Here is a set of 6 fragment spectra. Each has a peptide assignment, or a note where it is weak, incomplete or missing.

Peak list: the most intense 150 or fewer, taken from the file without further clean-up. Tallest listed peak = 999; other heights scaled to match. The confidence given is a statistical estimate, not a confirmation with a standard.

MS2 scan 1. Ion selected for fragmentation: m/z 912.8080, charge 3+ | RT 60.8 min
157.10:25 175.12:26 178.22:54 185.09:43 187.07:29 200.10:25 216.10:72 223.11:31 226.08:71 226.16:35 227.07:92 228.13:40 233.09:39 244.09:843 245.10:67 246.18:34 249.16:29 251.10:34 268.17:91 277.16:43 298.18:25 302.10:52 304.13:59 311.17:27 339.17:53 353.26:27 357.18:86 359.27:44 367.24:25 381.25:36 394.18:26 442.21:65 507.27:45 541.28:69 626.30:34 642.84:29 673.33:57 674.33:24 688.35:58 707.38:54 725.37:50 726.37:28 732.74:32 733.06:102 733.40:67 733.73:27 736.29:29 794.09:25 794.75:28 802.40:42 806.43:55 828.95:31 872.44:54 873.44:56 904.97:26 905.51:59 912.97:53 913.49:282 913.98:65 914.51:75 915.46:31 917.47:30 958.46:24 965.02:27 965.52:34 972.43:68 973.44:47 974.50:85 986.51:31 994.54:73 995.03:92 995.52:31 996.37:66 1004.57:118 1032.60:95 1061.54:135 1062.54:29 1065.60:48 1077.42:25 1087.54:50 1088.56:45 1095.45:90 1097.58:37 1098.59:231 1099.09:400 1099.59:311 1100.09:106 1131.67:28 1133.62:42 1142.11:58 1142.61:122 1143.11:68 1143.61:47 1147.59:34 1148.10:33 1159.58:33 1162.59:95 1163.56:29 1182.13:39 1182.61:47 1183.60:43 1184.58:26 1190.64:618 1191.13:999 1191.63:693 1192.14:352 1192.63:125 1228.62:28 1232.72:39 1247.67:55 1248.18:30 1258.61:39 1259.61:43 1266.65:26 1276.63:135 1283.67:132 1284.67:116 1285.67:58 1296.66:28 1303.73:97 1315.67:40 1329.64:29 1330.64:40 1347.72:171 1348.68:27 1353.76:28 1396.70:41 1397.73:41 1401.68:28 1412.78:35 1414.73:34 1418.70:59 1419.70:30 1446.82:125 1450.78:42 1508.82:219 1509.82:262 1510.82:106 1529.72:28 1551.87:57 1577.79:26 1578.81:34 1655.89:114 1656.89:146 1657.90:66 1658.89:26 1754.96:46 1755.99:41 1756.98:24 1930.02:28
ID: none found

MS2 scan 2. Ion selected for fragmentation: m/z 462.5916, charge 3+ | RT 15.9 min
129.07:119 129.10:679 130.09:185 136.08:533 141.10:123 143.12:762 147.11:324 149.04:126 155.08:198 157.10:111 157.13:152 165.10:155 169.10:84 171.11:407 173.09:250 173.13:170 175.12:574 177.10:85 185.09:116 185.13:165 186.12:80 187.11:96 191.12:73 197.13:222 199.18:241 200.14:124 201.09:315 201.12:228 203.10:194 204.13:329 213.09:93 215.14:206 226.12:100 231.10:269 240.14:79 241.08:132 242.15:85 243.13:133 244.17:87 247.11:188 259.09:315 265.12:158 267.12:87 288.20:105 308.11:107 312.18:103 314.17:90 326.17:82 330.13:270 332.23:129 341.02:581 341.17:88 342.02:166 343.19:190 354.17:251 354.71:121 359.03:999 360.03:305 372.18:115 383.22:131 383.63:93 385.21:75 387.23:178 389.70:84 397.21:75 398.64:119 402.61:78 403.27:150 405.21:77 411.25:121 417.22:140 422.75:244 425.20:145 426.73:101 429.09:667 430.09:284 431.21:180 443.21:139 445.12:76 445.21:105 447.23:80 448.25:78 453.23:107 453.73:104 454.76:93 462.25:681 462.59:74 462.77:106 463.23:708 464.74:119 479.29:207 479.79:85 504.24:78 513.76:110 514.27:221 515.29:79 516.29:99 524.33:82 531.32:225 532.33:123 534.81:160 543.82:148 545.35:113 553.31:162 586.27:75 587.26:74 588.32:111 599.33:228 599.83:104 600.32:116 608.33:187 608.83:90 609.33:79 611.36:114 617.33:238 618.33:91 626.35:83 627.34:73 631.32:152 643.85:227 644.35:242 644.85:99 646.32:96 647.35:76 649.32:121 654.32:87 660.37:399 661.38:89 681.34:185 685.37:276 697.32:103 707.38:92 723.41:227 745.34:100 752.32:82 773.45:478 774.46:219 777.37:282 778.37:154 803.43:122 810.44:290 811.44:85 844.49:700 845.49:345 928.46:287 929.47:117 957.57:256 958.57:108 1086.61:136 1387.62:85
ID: VAEELALEQAK[Carbamidomethyl]K [70%]
Peak labels: 129.10 y1-H2O | 130.09 y1-NH3 | 143.12 a2 | 147.11 y1 | 171.11 b2 | 314.17 internal ELA | 330.13 internal AEE | 332.23 y2 | 354.17 internal EEL-H2O | 372.18 internal EEL | 387.23 y6++ | 403.27 y3 | 422.75 y7++ | 443.21 internal AEEL | 462.59 parent+++ | 479.29 y8++ | 479.79 y8++ isotope | 531.32 y4 | 532.33 y4 isotope | 534.81 y9-H2O++ | 543.82 y9++ | 599.33 y10-H2O++ | 599.83 y10-H2O++ isotope | 608.33 y10++ | 608.83 y10++ isotope | 609.33 y10++ 2nd isotope | 643.85 y11++ | 644.35 y11++ isotope | 644.85 y11++ 2nd isotope | 660.37 y5 | 661.38 y5 isotope | 773.45 y6 | 774.46 y6 isotope | 844.49 y7 | 845.49 y7 isotope | 957.57 y8 | 1086.61 y9

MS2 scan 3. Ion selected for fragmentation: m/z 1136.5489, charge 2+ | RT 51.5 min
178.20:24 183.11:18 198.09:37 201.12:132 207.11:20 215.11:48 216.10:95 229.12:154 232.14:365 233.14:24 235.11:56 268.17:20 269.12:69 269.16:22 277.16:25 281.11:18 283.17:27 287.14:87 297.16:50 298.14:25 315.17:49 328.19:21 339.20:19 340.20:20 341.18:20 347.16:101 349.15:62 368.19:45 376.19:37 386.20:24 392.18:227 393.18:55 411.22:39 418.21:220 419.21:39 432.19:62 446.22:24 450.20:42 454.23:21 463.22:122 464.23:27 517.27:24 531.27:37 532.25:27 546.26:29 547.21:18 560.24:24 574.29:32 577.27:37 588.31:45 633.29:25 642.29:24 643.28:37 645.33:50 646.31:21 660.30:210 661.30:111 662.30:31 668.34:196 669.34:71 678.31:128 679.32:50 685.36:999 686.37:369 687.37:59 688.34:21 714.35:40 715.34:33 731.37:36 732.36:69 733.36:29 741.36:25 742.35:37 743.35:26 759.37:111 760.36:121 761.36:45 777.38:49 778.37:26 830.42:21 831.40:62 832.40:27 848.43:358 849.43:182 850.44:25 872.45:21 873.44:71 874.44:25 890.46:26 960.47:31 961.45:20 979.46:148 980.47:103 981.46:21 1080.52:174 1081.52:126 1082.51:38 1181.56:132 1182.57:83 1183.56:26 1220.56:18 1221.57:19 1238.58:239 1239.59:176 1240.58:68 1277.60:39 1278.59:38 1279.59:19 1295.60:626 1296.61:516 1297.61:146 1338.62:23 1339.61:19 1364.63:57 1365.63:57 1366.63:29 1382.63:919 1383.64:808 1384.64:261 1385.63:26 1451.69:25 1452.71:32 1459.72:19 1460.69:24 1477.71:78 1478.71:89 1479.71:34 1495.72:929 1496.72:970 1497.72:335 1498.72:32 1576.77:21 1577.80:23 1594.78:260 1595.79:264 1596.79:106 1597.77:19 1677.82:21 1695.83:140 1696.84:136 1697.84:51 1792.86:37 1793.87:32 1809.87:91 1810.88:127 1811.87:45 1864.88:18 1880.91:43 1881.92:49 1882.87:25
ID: no reliable match

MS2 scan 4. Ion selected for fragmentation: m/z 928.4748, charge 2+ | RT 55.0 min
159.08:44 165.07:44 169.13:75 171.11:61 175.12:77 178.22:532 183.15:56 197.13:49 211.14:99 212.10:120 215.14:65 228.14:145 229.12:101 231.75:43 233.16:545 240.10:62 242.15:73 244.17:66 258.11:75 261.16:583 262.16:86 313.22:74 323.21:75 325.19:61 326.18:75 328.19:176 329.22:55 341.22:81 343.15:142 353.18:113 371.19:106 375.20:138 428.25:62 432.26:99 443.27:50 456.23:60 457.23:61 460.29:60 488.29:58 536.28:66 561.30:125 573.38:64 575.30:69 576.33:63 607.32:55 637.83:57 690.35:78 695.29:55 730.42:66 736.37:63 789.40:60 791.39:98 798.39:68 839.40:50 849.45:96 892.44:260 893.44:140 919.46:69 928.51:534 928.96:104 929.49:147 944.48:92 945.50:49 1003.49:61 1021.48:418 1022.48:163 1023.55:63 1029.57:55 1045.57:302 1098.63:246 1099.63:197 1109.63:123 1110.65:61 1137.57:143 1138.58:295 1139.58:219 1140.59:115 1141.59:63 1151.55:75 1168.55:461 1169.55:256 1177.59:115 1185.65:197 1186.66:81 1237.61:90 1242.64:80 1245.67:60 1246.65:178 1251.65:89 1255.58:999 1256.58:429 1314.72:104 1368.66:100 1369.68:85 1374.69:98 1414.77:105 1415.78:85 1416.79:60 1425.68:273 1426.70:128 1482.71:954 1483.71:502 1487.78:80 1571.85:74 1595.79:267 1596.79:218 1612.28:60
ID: LFIGGLSFETTEE[Carbamidomethyl]SLR [55%]
Peak labels: 171.11 internal IG | 175.12 y1 | 228.14 internal IGG | 233.16 a2 | 261.16 b2 | 262.16 b2 isotope | 341.22 internal IGGL | 375.20 internal FIGG | 460.29 a5 | 488.29 b5 | 561.30 y4 | 690.35 y5 | 789.40 y14-H2O++ | 791.39 y6 | 798.39 y14++ | 892.44 y7 | 893.44 y7 isotope | 919.46 parent-H2O++ | 1021.48 y8 | 1022.48 y8 isotope | 1168.55 y9 | 1169.55 y9 isotope | 1255.58 y10 | 1256.58 y10 isotope | 1368.66 y11 | 1425.68 y12 | 1482.71 y13 | 1483.71 y13 isotope | 1595.79 y14 | 1596.79 y14 isotope

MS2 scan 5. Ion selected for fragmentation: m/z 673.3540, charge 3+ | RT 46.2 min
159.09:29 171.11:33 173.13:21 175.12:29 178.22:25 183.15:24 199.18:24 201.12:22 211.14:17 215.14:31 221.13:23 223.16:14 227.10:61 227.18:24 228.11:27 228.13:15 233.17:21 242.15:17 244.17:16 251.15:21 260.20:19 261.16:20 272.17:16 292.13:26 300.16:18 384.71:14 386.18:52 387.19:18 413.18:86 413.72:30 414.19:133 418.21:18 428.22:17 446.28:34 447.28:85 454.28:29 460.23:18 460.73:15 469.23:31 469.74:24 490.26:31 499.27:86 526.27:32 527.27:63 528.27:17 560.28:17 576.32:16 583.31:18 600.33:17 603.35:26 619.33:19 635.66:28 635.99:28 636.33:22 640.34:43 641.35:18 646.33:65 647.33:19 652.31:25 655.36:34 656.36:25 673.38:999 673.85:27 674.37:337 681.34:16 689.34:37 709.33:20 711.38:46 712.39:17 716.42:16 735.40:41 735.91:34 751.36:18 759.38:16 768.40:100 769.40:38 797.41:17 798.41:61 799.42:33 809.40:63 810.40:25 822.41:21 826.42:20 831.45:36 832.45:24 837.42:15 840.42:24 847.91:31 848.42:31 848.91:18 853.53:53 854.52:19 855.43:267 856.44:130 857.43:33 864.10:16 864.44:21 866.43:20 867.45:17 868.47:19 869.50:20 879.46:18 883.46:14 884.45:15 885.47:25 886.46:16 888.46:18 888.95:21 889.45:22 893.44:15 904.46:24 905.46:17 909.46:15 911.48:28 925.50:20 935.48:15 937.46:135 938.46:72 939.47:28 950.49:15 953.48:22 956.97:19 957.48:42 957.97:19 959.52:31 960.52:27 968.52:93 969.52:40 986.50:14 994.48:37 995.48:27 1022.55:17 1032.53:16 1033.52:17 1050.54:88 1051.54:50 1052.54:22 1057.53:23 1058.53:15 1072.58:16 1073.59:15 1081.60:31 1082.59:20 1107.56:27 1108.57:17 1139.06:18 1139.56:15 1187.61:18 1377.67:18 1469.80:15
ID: TFHIFYQLLSGAGEH[Carbamidomethyl]LK [85%]
Calculated mass: 2017.0421 Da; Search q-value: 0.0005; From protein: Myosin-10 (MYH10, P35580); Residues whose order the peaks leave open: T1-F2, L16-K17
Peak labels: 221.13 a2 | 260.20 y2 | 384.71 y7++ | 386.18 b3 | 387.19 b3 isotope | 428.22 y8++ | 454.28 y3 | 460.23 b7-H2O++ | 460.73 b7-H2O++ isotope | 469.23 b7++ | 469.74 b7++ isotope | 499.27 b4 | 583.31 y4 | 640.34 y5 | 641.35 y5 isotope | 646.33 b5 | 647.33 b5 isotope | 681.34 b12-NH3++ | 711.38 y6 | 712.39 y6 isotope | 751.36 y7-NH3 | 768.40 y7 | 769.40 y7 isotope | 809.40 b6 | 810.40 b6 isotope | 837.42 y8-H2O | 855.43 y8 | 856.44 y8 isotope | 857.43 y8 2nd isotope | 885.47 y15++ | 909.46 a7 | 937.46 b7 | 938.46 b7 isotope | 939.47 b7 2nd isotope | 968.52 y9 | 969.52 y9 isotope | 1022.55 a8 | 1032.53 b8-H2O | 1033.52 b8-NH3 | 1050.54 b8 | 1051.54 b8 isotope | 1052.54 b8 2nd isotope | 1081.60 y10 | 1082.59 y10 isotope

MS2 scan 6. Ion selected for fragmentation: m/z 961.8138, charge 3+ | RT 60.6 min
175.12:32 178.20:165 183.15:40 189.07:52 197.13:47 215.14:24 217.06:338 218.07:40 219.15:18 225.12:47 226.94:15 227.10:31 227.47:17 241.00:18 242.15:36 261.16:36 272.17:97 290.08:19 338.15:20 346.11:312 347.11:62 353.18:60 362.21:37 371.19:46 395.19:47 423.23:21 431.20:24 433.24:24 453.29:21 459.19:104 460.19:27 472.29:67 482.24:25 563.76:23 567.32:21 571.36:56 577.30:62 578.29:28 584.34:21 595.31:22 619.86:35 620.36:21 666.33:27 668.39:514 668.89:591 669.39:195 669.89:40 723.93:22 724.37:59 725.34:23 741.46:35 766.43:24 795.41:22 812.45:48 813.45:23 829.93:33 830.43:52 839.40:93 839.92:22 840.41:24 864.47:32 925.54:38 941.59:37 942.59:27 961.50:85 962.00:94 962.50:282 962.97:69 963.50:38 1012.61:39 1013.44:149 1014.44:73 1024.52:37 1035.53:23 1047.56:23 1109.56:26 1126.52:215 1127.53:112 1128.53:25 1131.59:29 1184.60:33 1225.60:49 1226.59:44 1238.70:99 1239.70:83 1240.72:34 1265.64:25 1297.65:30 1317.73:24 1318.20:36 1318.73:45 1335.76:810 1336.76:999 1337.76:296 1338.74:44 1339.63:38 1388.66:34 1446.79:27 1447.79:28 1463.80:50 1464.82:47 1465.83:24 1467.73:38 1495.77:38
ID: DLKVENILLNDGGNYVLC[Propionamide]DFGSATNK [40%]
Peak labels: 261.16 y2 | 362.21 y3 | 433.24 y4 | 563.76 y10++ | 567.32 b5-H2O | 577.30 y6 | 724.37 y7 | 795.41 b7-NH3 | 812.45 b7 | 813.45 b7 isotope | 829.93 b15++ | 830.43 b15++ isotope | 839.40 y8 | 840.41 y8 isotope | 925.54 b8 | 1013.44 y9 | 1014.44 y9 isotope | 1126.52 y10 | 1127.53 y10 isotope | 1128.53 y10 2nd isotope | 1225.60 y11 | 1226.59 y11 isotope | 1388.66 y12 | 1495.77 b14

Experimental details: Organism(s): Homo sapiens. Conditions of this sample: strain: HEK-293T; material: cells; genotype: Flag empty vector; treatment: anti-Flag immunoprecipitation; time: 48 h after transfection; extract: Flag M2-agarose pull-down, SDS-PAGE. Enzyme used for proteolysis: trypsin. Measured on Orbitrap Fusion Lumos (HCD).